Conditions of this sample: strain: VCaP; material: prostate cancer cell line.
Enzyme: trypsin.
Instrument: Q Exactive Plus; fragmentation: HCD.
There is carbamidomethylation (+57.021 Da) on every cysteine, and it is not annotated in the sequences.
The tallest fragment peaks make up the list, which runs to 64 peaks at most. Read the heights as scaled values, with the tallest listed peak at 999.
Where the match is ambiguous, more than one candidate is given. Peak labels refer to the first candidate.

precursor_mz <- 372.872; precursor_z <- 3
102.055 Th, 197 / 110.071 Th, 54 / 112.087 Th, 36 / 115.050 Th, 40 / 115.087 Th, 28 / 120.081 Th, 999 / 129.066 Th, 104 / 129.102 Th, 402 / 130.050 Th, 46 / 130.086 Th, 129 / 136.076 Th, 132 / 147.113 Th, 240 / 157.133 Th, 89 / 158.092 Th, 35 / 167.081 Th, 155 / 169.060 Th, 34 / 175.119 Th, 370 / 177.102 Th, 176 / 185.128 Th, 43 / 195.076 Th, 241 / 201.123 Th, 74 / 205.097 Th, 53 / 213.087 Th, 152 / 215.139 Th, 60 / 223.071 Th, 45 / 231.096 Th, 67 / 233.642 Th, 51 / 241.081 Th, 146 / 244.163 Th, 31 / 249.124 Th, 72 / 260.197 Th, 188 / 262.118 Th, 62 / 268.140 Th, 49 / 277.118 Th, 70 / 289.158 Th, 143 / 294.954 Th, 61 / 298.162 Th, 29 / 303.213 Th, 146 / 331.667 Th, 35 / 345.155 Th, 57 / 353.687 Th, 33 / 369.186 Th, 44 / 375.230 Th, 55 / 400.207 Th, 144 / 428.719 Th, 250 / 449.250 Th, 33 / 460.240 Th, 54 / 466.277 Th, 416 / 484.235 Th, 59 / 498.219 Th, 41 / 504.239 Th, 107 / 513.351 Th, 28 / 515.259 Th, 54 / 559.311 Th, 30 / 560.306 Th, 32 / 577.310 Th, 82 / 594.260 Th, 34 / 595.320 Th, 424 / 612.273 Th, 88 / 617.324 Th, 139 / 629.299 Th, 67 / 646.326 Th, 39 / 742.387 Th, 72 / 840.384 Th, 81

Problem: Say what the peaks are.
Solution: 102.055 -> imm E, 112.087 -> imm R-NH3, 129.102 -> y1-H2O, 130.086 -> y1-NH3, 147.113 -> y1, 249.124 -> b4-H2O^2, 260.197 -> y2, 268.140 -> b2-NH3, 369.186 -> b3-NH3, 375.230 -> y3, 515.259 -> b4, 612.273 -> b5-NH3, 629.299 -> b5, 742.387 -> b6, 840.384 -> b7-NH3

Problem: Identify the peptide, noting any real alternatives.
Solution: QRTENIDIK
Estimated probability: 99%